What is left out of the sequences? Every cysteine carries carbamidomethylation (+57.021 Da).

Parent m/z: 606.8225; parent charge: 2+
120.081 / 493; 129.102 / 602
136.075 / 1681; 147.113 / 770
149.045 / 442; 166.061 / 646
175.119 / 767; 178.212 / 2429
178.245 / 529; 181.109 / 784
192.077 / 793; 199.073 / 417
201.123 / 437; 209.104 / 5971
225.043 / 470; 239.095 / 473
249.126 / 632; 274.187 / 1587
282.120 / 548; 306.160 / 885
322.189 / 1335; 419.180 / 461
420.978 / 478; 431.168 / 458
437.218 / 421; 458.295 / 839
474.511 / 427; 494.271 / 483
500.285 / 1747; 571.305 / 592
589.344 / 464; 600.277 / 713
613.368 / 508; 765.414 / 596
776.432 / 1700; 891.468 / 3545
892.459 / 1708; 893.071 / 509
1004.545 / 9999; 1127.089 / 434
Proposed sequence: AHLDYIPEVR
How sure: 99%
Elemental formula: C55H85N15O16
Precursor mass error: +0.5 ppm
Bond coverage: 8 of 9
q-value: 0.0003
Source protein: CLK4-associating serine/arginine rich protein isoform X1 (LOC113495592, A0A7E5VPU7)
Position in protein: 84-93
Residues whose order the peaks leave open: P7-E8
Matched peaks: y1 +R 175.119, y2 +V 274.187, y4 +PE 500.285, y5 +I 613.368, y6 +Y 776.432, y7 +D 891.468, y8 +L 1004.545, y9²⁺ +H 571.305, b2 +AH 209.104, b3 +L 322.189, b4 +D 437.218, b5 +Y 600.277, a2 181.109, imm Y 136.075

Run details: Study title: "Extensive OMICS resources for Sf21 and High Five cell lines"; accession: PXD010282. Species in the dataset: Spodoptera frugiperda and Trichoplusia ni. Sample conditions: strain: High Five; material: cells; extract: tryptic peptides, high pH reversed-phase prefractionated; method: MaxQuant Andromeda peak list, HCD FTMS. Digested with trypsin. Peaks come from MaxQuant's processed lists, in which most multiply charged fragments are given as 1+.